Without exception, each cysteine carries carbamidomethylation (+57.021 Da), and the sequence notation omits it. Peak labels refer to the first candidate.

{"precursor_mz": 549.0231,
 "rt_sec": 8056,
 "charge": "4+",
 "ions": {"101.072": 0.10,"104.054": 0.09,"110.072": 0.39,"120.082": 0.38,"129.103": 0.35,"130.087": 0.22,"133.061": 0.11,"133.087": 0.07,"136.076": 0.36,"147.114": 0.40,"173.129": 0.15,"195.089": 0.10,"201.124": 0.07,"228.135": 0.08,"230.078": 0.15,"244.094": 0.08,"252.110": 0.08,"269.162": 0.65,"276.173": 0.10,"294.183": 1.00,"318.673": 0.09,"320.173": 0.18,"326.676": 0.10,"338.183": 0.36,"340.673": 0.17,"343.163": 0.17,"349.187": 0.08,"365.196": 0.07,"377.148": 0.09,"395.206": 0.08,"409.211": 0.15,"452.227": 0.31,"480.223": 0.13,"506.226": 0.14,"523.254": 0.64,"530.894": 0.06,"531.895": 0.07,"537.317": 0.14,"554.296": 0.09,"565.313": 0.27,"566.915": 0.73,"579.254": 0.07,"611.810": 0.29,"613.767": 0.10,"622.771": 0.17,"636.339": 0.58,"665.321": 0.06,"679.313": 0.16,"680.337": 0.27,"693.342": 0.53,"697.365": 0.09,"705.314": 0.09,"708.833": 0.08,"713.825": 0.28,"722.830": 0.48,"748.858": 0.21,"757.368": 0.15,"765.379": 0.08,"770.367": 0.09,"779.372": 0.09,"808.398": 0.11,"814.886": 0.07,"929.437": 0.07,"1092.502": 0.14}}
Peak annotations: 101.072 = immonium Q | 110.072 = immonium H | 120.082 = immonium F | 129.103 = y1-18 | 130.087 = y1-17 | 136.076 = immonium Y | 147.114 = y1 | 173.129 = a2 | 195.089 = int(HG) | 201.124 = b2 | 228.135 = int(IN) | 230.078 = int(ND) | 244.094 = int(DQ) | 252.110 = int(HGG) | 276.173 = y2-18 | 294.183 = y2 | 318.673 = y5^2 | 320.173 = b3-18 | 338.183 = b3 | 340.673 = b7^2 | 343.163 = int(IND) | 365.196 = int(LHGG) | 377.148 = int(NDF) | 395.206 = b4 | 409.211 = y3 | 452.227 = b5 | 506.226 = y4-17 | 523.254 = y4 | 537.317 = a6 | 554.296 = y9^2 | 565.313 = b6 | 611.810 = y10^2 | 636.339 = y5 | 679.313 = b12^2 | 680.337 = b7 | 693.342 = y11^2 | 713.825 = b13-18^2 | 722.830 = b13^2 | 748.858 = y12-17^2 | 757.368 = y12^2 | 770.367 = b14-18^2 | 779.372 = b14^2 | 808.398 = b8 | 814.886 = y13^2
Likeliest peptide: SLHGGIDQYDRDSIINDFK - confident
Chemical formula: C95H145N27O33
Calculated mass: 2192.0498 Da
Mass error: +6.1 ppm
Intensity explained: 77%
Protein: Probable ATP-dependent RNA helicase DDX46 (DDX46, Q7L014)

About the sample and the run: This sample is of Homo sapiens origin. Sample details: material: colorectal tissue, microdissected cells (FFPE); clinical group: adenoma. Fragmentation used: HCD.